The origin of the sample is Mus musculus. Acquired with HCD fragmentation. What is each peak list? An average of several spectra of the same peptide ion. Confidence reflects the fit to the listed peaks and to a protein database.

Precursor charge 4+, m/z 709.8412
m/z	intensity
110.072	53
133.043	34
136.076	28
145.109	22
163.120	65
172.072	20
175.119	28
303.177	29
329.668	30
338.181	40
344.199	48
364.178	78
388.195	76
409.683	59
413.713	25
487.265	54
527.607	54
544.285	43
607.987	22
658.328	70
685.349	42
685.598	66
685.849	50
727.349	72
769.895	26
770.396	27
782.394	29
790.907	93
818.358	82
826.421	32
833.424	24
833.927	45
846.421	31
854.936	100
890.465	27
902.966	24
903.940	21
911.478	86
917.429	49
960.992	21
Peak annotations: 175.119 -> y1+ +R | 303.177 -> y2+ +Q | 344.199 -> y5++ +VRE | 388.195 -> b3+ +(itraq4)-AGD | 487.265 -> b4+ +V | 544.285 -> b5+ +G | 658.328 -> b6+ +N | 818.358 -> b7+ +C(cam) | 917.429 -> b8+ +V | 790.907 -> y13-H3PO4++ | 826.421 -> y14-H3PO4++ | 854.936 -> y15-H3PO4++ | 911.478 -> y16-H3PO4++ | 685.349 -> precursor-H3PO4++++ | 172.072 -> internal-GN | 133.043 -> imm. C(cam) | 145.109 -> cleaved tag | 685.598 -> precursor-H3PO4++++ M+1 | 685.849 -> precursor-H3PO4++++ M+2
Sequence: (itraq4)-AGDVGNC(cam)VLGAPQWGRAS(ph)EVREQR
Confidence: 0.99
Modified residues: an iTRAQ 4-plex tag on the N-terminus, carbamidomethylation on C7 and phosphorylation on S18 | Chemical formula: C112[13C]3H187N39[15N]O40PS | Calculated mass: 2835.3358 Da | Matched intensity: 56% | From protein: Raftlin (Rftn1, Q6A0D4) | Order not shown by the fragments: A1-D3, L9-E19, V20-E22